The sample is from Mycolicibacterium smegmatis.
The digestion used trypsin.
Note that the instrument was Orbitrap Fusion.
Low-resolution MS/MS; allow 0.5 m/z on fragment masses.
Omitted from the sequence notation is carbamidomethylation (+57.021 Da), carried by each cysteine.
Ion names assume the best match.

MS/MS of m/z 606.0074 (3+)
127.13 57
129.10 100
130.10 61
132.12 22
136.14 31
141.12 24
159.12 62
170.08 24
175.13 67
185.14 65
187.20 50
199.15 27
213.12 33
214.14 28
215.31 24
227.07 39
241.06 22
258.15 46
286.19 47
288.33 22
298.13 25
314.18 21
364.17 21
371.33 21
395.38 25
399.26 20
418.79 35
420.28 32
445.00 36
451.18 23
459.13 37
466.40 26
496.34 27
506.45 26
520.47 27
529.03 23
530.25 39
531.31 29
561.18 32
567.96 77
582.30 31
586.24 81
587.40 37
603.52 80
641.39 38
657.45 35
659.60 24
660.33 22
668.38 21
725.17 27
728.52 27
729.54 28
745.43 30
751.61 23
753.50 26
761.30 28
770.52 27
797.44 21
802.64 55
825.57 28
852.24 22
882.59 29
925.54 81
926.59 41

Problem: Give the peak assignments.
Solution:
175.13  y1 +R
745.43  y7
882.59  y8 +H
567.96  y10^2 +HD
603.52  y11^2 +A
660.33  y12^2 +L
802.64  y15^2 +TAL
852.24  y16^2 +V
213.12  b2 +LV
314.18  b3 +T
185.14  a2
286.19  a3

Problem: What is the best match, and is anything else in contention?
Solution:
1. LVTALLAHDHDVVVASR - 0.99